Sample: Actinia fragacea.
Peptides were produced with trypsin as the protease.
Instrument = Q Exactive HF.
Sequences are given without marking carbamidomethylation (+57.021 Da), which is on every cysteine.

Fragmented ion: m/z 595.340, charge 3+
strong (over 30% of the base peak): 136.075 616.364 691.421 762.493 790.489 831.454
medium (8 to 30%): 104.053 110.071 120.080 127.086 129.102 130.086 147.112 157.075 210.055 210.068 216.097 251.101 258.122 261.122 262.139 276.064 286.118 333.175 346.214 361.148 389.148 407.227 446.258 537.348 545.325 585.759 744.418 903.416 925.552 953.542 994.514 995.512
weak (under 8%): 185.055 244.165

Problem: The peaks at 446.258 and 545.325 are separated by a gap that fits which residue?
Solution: With a residue mass of 99.068, valine (V) matches the gap of 99.067.

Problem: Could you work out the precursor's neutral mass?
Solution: Applying (m/z − 1.00728) × 3 yields 1782.998 Da.

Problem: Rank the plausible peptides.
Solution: GIRPLPGVYSQAVIADK [secure, 99%]

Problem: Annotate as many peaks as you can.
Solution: 129.102 [y1-18]; 130.086 [y1-17]; 136.075 [imm Y]; 147.112 [y1]; 216.097 [internal SQ]; 251.101 [internal YS]; 262.139 [y2]; 333.175 [y3]; 346.214 [b7^2]; 407.227 [y8-18^2]; 446.258 [y4]; 537.348 [b5]; 545.325 [y5]; 616.364 [y6]; 691.421 [b7]; 744.418 [y7]; 762.493 [a8]; 790.489 [b8]; 831.454 [y8]; 994.514 [y9]

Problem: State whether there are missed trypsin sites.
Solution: None present.